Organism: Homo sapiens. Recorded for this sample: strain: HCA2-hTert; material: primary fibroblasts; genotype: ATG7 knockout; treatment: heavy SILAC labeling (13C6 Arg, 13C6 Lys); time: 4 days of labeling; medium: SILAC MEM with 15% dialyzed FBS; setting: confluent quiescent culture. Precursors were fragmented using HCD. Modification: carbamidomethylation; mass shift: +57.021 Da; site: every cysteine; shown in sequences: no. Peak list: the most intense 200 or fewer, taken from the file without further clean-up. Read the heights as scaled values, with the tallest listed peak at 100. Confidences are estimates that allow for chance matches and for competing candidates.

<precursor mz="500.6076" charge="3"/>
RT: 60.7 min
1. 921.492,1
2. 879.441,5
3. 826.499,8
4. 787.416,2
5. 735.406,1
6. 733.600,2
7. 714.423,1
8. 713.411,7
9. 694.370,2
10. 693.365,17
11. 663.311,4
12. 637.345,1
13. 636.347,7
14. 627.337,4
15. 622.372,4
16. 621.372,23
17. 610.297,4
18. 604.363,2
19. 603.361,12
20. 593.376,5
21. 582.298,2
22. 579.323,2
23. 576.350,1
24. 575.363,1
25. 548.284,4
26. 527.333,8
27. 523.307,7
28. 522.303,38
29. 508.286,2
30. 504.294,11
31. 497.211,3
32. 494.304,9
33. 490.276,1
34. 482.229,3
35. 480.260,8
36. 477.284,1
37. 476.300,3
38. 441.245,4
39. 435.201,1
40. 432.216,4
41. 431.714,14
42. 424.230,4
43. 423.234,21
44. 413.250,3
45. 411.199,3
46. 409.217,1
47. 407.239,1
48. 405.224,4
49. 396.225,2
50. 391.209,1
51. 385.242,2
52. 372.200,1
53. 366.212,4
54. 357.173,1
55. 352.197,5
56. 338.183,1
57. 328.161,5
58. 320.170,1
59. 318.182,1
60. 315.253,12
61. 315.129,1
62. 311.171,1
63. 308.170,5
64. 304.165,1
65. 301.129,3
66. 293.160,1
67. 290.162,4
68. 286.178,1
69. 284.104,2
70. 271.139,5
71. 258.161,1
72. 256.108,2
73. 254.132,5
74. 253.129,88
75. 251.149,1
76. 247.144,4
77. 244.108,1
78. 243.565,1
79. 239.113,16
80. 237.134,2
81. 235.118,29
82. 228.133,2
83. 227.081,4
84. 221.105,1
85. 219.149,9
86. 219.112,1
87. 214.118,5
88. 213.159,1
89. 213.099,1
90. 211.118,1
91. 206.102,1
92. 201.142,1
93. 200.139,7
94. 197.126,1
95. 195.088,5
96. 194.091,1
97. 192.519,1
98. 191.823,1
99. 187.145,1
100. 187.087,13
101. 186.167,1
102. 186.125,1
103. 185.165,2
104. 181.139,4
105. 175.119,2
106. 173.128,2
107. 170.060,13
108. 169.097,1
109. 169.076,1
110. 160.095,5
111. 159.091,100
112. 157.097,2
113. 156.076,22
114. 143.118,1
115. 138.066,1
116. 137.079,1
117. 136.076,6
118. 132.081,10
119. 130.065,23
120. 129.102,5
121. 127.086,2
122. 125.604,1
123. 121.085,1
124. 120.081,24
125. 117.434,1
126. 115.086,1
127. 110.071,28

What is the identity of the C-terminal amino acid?
Histidine, i.e. H.

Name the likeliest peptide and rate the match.
  HTIAVVWGGVNIPH (almost certain)

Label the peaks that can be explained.
immonium H at 110.071; internal GV-CO at 129.102; y1-H2O at 138.066; y1 at 156.076; internal GV at 157.097; immonium W at 159.091; immonium W isotope at 160.095; internal VN-CO at 186.125; internal NI-CO at 200.139; internal NI-CO isotope at 201.142; a2 at 211.118; internal VN at 214.118; b2-H2O at 221.105; internal NI at 228.133; y2-H2O at 235.118; b2 at 239.113; internal WG at 244.108; y2 at 253.129; y2 isotope at 254.132; internal GVN at 271.139; y5^2 at 290.162; internal WGG at 301.129; internal GGVN at 328.161; b3 at 352.197; y3 at 366.212; internal TIAV at 385.242; b4-H2O at 405.224; b4 at 423.234; y8-NH3^2 at 431.714; y8-NH3^2 isotope at 432.216; y4 at 480.260; a5 at 494.304; b5-H2O at 504.294; b5 at 522.303; b5 isotope at 523.307; y5 at 579.323; a6 at 593.376; b6-H2O at 603.361; b6-H2O isotope at 604.363; b6 at 621.372; b6 isotope at 622.372; y6 at 636.347; y6 isotope at 637.345; y7 at 693.365; y7 isotope at 694.370; y8 at 879.441; b9 at 921.492

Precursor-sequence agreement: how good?
We calculate m/z 500.6088, so the error is -2.3 ppm.

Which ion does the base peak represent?
The identity of the m/z 159.091 peak is immonium W: the immonium ion of tryptophan.